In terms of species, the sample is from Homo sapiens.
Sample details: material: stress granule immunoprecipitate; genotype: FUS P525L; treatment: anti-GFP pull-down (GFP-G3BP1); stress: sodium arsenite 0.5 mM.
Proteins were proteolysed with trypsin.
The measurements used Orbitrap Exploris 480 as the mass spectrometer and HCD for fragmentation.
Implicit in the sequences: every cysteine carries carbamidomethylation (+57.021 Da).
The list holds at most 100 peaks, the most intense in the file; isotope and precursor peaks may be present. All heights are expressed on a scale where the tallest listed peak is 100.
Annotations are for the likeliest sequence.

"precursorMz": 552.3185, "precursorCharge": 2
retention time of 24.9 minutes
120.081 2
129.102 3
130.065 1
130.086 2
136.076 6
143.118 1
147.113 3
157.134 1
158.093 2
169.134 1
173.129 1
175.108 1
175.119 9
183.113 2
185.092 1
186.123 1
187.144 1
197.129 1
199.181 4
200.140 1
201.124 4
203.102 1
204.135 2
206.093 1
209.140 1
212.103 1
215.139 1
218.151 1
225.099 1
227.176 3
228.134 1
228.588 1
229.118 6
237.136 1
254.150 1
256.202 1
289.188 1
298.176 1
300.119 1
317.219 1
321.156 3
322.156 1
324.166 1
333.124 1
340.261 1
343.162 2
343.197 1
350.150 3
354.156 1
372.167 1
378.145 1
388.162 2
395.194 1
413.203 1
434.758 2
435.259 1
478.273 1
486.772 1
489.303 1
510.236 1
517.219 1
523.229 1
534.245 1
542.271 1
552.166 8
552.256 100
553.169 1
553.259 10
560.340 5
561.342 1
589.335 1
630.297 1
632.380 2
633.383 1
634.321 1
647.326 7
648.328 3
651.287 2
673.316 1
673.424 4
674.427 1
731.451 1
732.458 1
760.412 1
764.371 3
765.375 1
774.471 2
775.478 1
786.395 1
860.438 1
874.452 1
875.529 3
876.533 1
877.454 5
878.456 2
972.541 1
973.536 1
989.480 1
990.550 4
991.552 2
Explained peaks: 175.12 = y1 +R, 523.23 = y4 +STC, 651.29 = y5 +Q, 764.37 = y6 +L, 877.45 = y7 +L, 990.55 = y8 +I, 227.18 = b2 +II, 340.26 = b3 +L, 158.09 = y1-NH3, 860.44 = y7-NH3, 486.77 = y8-H2O^2, 199.18 = a2, 765.38 = y6 iso1, 878.46 = y7 iso1, 991.55 = y8 iso1
Matches:
1) IILLQSTCR - likely
Neutral mass: 1102.622 Da